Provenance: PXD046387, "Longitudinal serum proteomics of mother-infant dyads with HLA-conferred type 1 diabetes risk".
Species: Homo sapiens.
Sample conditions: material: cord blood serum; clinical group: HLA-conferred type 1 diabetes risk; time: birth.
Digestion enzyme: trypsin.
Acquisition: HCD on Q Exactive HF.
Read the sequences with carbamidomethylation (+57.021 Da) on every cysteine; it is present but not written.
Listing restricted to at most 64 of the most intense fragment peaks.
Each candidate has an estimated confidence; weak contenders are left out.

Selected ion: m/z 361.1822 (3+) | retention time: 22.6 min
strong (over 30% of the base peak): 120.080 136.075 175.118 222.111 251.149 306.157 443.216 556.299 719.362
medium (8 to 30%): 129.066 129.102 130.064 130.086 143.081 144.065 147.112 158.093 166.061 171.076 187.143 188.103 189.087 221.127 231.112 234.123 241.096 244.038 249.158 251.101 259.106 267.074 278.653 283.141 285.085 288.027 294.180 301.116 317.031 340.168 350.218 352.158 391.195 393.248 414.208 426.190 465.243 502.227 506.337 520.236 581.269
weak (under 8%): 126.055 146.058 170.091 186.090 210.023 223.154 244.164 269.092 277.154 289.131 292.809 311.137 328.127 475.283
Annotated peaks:
- 147.112: y1 +K
- 294.180: y2 +F
- 391.195: y3 +N[-17.0265]
- 520.236: y4 +E
- 251.149: b2 +LH
- 350.218: b3 +V
- 465.243: b4 +D
- 129.102: y1-18
- 130.086: y1-17
- 277.154: y2-17
- 502.227: y4-18
- 223.154: a2
- 352.158: int. HVD
- 120.080: immonium F
Matches:
1) LHVDPEN[-17.0265]FK (0.75)
Precursor neutral mass: 1080.525 Da